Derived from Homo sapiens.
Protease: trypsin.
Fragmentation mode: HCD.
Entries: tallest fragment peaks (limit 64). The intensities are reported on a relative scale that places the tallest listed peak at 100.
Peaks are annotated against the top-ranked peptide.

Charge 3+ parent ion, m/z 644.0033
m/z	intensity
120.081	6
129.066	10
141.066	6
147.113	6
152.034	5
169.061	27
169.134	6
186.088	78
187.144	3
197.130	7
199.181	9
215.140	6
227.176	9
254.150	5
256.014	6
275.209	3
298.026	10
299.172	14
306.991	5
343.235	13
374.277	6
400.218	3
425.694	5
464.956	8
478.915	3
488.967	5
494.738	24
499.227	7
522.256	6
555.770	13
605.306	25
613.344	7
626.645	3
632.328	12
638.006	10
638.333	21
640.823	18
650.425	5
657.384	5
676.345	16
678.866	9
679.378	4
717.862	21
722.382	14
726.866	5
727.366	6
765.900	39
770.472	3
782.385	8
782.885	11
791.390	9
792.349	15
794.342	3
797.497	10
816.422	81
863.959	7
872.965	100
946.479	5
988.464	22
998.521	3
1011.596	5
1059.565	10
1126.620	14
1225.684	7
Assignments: 147.113 y(1) +K, 275.209 y(2) +K, 374.277 y(3) +V, 650.425 y(5) +YI, 797.497 y(6) +F, 1011.596 y(8) +DV, 1126.620 y(9) +D, 1225.684 y(10) +V, 613.344 y(10)++, 678.866 y(11)++ +M, 722.382 y(12)++ +S, 765.900 y(13)++ +S, 816.422 y(14)++ +T, 872.965 y(15)++ +L, 186.088 b(2) +GQ, 299.172 b(3) +L, 400.218 b(4) +T, 863.959 y(15)-H2O++, 169.061 b(2)-NH3, 638.006 precursor-H2O+++, 638.333 precursor-NH3+++, 187.144 int(LT-CO), 197.130 int(LT-H2O), 215.140 int(LT), 120.081 immonium F
Peptide candidates:
1. GQLTSSMVDDVFYIVKK	99%
Mods: none
Theoretical neutral mass: 1928.9918 Da
Error: -1.9 ppm
Matched intensity: 58%
Backbone bonds with an ion: 13 of 16
From protein: Conserved oligomeric Golgi complex subunit 4 (COG4, Q9H9E3)
Protein positions: 444-460
Organism: Homo sapiens
Precursor neutral mass: 1928.988 Da
Residues the ladder does not order: G1-Q2, D10-V11, Y13-I14